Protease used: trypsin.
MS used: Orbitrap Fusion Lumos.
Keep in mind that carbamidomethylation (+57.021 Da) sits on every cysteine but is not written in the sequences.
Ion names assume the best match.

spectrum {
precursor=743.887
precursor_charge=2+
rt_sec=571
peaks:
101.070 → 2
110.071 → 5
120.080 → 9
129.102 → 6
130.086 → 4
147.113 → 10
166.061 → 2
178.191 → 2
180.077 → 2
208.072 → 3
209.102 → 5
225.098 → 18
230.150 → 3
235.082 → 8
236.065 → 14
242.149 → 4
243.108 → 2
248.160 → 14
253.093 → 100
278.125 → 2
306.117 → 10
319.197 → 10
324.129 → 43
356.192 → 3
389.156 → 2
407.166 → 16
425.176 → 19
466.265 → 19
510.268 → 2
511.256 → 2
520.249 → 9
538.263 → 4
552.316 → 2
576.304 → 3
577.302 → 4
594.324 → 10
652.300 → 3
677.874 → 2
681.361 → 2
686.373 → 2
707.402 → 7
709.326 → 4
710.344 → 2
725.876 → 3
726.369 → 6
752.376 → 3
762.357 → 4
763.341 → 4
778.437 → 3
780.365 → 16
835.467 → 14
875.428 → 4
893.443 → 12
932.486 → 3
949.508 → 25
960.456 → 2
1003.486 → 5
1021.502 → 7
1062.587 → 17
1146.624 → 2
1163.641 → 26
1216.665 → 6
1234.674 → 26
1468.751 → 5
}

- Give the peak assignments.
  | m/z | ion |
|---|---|
| 147.113 | y1+ |
| 248.160 | y2+ |
| 319.197 | y3+ |
| 466.265 | y4+ |
| 594.324 | y5+ |
| 707.402 | y6+ |
| 778.437 | y7+ |
| 835.467 | y8+ |
| 949.508 | y9+ |
| 1062.587 | y10+ |
| 1163.641 | y11+ |
| 1234.674 | y12+ |
| 686.373 | y13++ |
| 253.093 | b2+ |
| 324.129 | b3+ |
| 425.176 | b4+ |
| 538.263 | b5+ |
| 652.300 | b6+ |
| 709.326 | b7+ |
| 780.365 | b8+ |
| 893.443 | b9+ |
| 1021.502 | b10+ |
| 511.256 | b10++ |
| 129.102 | y1-H2O+ |
| 130.086 | y1-NH3+ |
| 230.150 | y2-H2O+ |
| 577.302 | y5-NH3+ |
| 932.486 | y9-NH3+ |
| 1146.624 | y11-NH3+ |
| 1216.665 | y12-H2O+ |
| 235.082 | b2-H2O+ |
| 306.117 | b3-H2O+ |
| 407.166 | b4-H2O+ |
| 520.249 | b5-H2O+ |
| 762.357 | b8-H2O+ |
| 763.341 | b8-NH3+ |
| 875.428 | b9-H2O+ |
| 1003.486 | b10-H2O+ |
| 225.098 | a2+ |
| 510.268 | a5+ |
| 209.102 | int HA |
| 242.149 | int LQ |
| 243.108 | int NGA |
| 356.192 | int LNGA |
| 101.070 | imm(Q) |
| 110.071 | imm(H) |
| 120.080 | imm(F) |

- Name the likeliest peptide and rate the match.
  DHATLNGALQFATK [99%]

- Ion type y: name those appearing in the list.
  y1, y2, y3, y4, y5, y6, y7, y8, y9, y10, y11, y12 and y13.

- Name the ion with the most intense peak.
  What appears at m/z 253.093 is b2+, namely the first 2 residues (DH), charge 1+.

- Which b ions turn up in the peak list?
  b2, b3, b4, b5, b6, b7, b8, b9 and b10.

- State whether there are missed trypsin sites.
  None.